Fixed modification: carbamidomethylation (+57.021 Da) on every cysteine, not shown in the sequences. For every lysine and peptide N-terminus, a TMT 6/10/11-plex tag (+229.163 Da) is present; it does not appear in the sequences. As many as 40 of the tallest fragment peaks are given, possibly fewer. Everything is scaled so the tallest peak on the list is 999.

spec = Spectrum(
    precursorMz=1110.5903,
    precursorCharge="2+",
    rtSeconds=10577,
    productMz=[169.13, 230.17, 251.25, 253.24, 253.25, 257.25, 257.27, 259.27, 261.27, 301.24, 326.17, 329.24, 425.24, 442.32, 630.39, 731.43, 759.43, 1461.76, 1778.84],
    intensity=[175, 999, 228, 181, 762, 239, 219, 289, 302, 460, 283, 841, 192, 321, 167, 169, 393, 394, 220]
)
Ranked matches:
  VIMGEPVEVVNVLYGCGR: 60%
Fragment assignments:
230.17 → cleaved tag
329.24 → b1
301.24 → a1
1461.76 → y13
759.43 → b5
442.32 → b2
326.17 → int. EPV
1778.84 → y16
425.24 → int. PVEV
731.43 → a5
630.39 → b4

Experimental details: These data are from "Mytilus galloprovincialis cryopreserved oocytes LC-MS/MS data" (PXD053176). Organism of origin: Mytilus galloprovincialis. Sample conditions: material: oocytes; multiplexed conditions: seawater control, DMSO 1.5 M, ethylene glycol 1.5 M, each cryoprotectant with flash freezing or monitored slow freezing; fraction: 6. Proteolysis: trypsin. Spectra were acquired on LTQ Orbitrap Elite.